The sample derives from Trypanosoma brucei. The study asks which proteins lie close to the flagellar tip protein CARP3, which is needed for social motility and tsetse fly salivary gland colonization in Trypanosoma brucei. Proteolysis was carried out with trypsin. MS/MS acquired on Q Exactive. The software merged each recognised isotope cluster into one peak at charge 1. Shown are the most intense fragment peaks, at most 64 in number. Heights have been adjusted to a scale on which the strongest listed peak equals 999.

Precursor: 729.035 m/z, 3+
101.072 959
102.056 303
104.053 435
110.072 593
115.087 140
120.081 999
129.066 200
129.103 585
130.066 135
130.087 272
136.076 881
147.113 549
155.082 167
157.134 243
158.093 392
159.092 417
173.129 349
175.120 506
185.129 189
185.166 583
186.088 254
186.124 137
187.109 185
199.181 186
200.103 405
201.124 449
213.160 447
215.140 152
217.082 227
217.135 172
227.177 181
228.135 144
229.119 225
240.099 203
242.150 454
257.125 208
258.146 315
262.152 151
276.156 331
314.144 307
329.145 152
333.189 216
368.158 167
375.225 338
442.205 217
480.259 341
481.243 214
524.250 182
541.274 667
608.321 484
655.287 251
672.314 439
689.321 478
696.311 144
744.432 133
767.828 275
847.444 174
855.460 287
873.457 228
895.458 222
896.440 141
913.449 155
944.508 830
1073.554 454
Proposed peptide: NAQQVMLQAQEAT(+27.99)QQLVEK (90%)
PTMs: formylation on T13
Explained intensity: 44%
Source protein: Kinesin-like protein (Tb10.61.1750, Q388B7)
Species: Trypanosoma brucei
Precursor neutral mass: 2184.083 Da
Stretches of unproven order: N1-A2, L7-Q8, A9-Q10, A12-T13, Q14-L16
Fragment ions: 101.07: Imm-Q, 102.06: Imm-E, 104.05: Imm-M, 129.10: y1-H2O, 130.07: y2-NH3²⁺, 130.09: y1-NH3, 147.11: y1, 158.09: a2, 186.09: b2, 258.15: y2-H2O, 276.16: y2, 314.14: b3, 329.15: internal AQE, 375.23: y3, 442.21: b4, 524.25: b5-NH3, 541.27: b5, 655.29: b6-NH3, 672.31: b6, 744.43: y6, 855.46: y7-H2O, 895.46: b8-H2O, 896.44: b8-NH3, 913.45: b8, 944.51: y8, 1073.55: y9